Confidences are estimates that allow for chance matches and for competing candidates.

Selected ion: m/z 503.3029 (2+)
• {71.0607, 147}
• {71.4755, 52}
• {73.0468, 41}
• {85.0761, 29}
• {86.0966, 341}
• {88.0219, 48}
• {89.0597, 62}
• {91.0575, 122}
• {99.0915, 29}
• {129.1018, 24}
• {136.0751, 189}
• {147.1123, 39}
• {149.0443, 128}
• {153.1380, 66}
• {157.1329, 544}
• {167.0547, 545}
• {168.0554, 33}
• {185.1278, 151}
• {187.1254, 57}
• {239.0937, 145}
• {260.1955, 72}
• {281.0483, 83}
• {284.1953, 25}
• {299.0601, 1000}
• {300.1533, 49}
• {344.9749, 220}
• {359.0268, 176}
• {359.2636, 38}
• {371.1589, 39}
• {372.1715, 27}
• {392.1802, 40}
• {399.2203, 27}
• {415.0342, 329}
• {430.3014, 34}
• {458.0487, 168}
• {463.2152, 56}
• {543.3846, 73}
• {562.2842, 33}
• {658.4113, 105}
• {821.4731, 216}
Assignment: ALYDLAVLK
Certainty: 99%
Also possible: none in contention
Modified residues: none
Matched intensity: 36%
Cleavages seen: 7 of 8
Source protein: Nuclear factor related to kappa-B-binding protein (NFRKB, Q6P4R8)
Protein positions: 301-309
Observed mass: 1004.591 Da
Order not fixed by the main ion series: A1-L2
What each peak is: 147.1123 -> y1 +K; 260.1955 -> y2 +L; 359.2636 -> y3 +V; 430.3014 -> y4 +A; 543.3846 -> y5 +L; 658.4113 -> y6 +D; 821.4731 -> y7 +Y; 185.1278 -> b2 +AL; 463.2152 -> b4 +YD; 129.1018 -> y1-H2O; 157.1329 -> a2; 284.1953 -> int LAV; 300.1533 -> int DLA; 392.1802 -> int LYD; 399.2203 -> int DLAV; 86.0966 -> imm L/I; 136.0751 -> imm Y

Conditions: Species: Homo sapiens. Tissue pulverised and lysed; HLA class I complexes immunopurified with W6/32 antibody on Protein G; peptides eluted in 10% acetic acid; offline RP-HPLC into 11 pooled fractions; nano LC-MS/MS on Q Exactive, label-free. Experimental condition: material: kidney tumour tissue; clinical group: renal cell carcinoma; extract: HLA class I immunopeptides (W6/32 immunoprecipitation); fraction: 6. Enzyme: none (no digestion step). Spectrometer: Q Exactive HF.